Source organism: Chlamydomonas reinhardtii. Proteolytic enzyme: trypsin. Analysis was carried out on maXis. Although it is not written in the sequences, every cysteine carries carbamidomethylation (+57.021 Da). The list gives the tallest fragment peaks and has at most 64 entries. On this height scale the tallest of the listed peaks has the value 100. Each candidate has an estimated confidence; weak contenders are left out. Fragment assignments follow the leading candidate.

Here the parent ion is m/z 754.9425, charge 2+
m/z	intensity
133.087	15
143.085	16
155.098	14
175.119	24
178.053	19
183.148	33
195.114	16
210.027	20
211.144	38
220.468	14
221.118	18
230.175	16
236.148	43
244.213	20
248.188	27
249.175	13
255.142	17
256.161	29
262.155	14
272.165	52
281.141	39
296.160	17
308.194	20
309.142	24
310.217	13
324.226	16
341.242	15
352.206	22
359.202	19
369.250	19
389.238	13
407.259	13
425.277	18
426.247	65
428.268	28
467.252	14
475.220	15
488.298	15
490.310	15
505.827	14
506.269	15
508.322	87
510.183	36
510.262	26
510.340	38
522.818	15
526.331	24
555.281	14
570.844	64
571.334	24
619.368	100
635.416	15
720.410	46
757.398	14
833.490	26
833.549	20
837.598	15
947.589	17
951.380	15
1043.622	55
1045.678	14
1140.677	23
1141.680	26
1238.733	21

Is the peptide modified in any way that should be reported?
No, none to report.

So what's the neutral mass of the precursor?
1507.870 Da, from (m/z − 1.00728) × 2.

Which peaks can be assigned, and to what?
{"y1": 175.119, "y3": 359.202, "y4": 506.269, "y5": 619.368, "y6": 720.410, "y7": 833.490, "y9": 1043.622, "y10": 1140.677, "y10++": 570.844, "b3": 272.165, "y2-NH3": 255.142, "PLL internal": 324.226, "PLLT internal": 425.277, "PPLLTL internal": 635.416, "y10 isotope": 1141.680}

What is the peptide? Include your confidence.
TGLPPPLLTLFSPR
Posterior probability: 99%

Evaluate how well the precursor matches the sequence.
By calculation the m/z is 754.9454, which means an error of -3.8 ppm.